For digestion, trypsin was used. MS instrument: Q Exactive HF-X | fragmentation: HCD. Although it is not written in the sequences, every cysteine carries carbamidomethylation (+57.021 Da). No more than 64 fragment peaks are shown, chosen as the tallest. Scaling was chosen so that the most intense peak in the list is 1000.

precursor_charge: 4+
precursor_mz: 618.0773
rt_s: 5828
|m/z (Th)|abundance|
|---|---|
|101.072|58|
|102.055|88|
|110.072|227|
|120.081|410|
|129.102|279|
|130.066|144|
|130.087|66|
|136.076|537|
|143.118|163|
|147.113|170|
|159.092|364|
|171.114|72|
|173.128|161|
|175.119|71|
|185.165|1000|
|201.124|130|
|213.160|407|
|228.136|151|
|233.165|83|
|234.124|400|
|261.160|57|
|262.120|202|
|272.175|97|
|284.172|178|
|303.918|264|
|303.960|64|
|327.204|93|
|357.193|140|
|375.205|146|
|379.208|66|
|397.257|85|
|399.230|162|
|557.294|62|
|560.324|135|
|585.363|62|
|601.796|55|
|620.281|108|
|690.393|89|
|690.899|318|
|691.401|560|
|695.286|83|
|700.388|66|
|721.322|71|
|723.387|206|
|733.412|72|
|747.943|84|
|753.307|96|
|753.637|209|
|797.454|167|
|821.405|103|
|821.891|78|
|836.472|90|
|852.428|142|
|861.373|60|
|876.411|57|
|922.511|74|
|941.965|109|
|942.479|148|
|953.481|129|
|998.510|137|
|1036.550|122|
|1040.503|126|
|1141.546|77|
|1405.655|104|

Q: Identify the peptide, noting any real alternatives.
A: {"VLNFILQHVTYTSTEYYLHK": "99%"}

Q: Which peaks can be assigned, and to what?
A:
y1	147.113
y2	284.172
y3	397.257
y4	560.324
y5	723.387
y6	852.428
y7	953.481
y8	1040.503
y9	1141.546
y11	1405.655
y13^2+	821.405
y15^2+	941.965
y16^2+	998.510
b2	213.160
b3	327.204
y1-H2O	129.102
y1-NH3	130.087
y14-H2O^2+	876.411
a2	185.165
int(VT-CO)	173.128
int(VT)	201.124
int(LN)	228.136
int(FI-CO)	233.165
int(NF-CO)	234.124
int(FI)	261.160
int(NF)	262.120
int(LNF)	375.205
int(LQH)	379.208
imm. Q	101.072
imm. E	102.055
imm. H	110.072
imm. F	120.081
imm. Y	136.076